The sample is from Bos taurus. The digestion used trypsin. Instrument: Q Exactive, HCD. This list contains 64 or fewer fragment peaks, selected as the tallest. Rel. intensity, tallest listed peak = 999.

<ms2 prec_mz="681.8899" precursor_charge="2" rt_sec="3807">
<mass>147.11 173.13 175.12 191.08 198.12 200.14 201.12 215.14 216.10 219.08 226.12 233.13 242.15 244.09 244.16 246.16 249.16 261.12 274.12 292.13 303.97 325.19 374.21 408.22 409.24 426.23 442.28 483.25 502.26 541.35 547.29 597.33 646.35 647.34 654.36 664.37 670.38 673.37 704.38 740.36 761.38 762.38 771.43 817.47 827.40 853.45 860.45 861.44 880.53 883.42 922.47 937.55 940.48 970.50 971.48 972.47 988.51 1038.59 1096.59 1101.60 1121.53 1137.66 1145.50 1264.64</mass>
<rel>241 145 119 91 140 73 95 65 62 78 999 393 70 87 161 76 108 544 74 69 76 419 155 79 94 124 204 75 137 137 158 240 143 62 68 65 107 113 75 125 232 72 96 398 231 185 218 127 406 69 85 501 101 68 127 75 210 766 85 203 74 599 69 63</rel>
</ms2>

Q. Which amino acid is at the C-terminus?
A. The residue is arginine (R).

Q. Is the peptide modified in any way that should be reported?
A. None to report.

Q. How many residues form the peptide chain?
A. Residues: 13.

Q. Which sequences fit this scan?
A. {"PQVTGPIEVPVAR": 0.99}

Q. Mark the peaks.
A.
  226.12 b2+
  1038.59 y10+
  1137.66 y11+
  937.55 y9+
  325.19 b3+
  880.53 y8+
  442.28 y4+
  173.13 int. VT-CO
  198.12 a2+
  541.35 y5+
  426.23 b4+
  175.12 y1+
  673.37 precursor-NH3++
  670.38 y6+
  201.12 int. VT
  408.22 b4-H2O+
  246.16 y2+
  483.25 b5+